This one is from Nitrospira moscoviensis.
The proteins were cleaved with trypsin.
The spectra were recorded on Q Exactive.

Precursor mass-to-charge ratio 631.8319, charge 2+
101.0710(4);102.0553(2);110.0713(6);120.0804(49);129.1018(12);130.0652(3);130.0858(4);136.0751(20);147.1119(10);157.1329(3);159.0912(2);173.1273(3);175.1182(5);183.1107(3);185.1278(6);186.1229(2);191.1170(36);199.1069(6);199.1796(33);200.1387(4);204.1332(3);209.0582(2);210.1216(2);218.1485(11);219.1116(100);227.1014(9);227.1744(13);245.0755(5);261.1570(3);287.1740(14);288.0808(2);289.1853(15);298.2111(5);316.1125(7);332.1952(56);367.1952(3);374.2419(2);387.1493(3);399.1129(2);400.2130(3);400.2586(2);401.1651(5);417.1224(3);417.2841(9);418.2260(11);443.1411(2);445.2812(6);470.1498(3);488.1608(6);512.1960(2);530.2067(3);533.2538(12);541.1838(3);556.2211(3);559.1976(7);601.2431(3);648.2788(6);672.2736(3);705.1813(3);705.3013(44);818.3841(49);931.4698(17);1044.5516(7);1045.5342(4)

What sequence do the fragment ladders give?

Precursor m/z 631.8319, charge 2+, neutral mass 1261.649 Da.

y series | from C-terminus | start H2O + H+ (19.018):
y1 147.1119: +128.0941 = K
y2 218.1485: +71.0366 = A
y3 289.1853: +71.0368 = A
y4 418.2260: +129.0407 = E
y5 533.2538: +115.0278 = D
y6 648.2788: +115.0250 = D
y7 705.3013: +57.0225 = G
y8 818.3841: +113.0828 = L/I
y9 931.4698: +113.0857 = L/I
y10 1044.5516: +113.0818 = L/I
From the last y ion to the whole peptide (MH+): 218.10 = a gap that fits A + F (order open)

b ions: N-terminus first, starting mass one proton (1.007):
b2 219.1116: +218.1043 = a gap that fits A + F (order open)
b3 332.1952: +113.0836 = L/I
b4 445.2812: +113.0860 = L/I

Together the steps give {218.1043}LLLGDDEAAK, with each open stretch written as its mass. Any L could be I.

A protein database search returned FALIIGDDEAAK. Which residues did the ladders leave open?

218.1043 Da is FA, whose residues add up to 218.106.
Calculated mass 1261.655 Da; observed 1261.649 Da.

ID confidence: 0.99
Assignments: {"imm(E)": 102.0553, "imm(F)": 120.0804, "y1-H2O": 129.1018, "y1-NH3": 130.0858, "y1": 147.1119, "int. AL-CO": 157.1329, "int. AL": 185.1278, "a2": 191.1170, "int. LI-CO": 199.1796, "y2-H2O": 200.1387, "y2": 218.1485, "b2": 219.1116, "int. LI": 227.1744, "int. DE": 245.0755, "int. GDD": 288.0808, "y3": 289.1853, "int. ALI": 298.2111, "int. DEA": 316.1125, "b3": 332.1952, "int. DEAA": 387.1493, "y4-H2O": 400.2130, "int. IGDD": 401.1651, "int. GDDE": 417.1224, "a4": 417.2841, "y4": 418.2260, "b4": 445.2812, "y5": 533.2538, "y6": 648.2788, "y7": 705.3013, "y8": 818.3841, "y9": 931.4698, "y10": 1044.5516}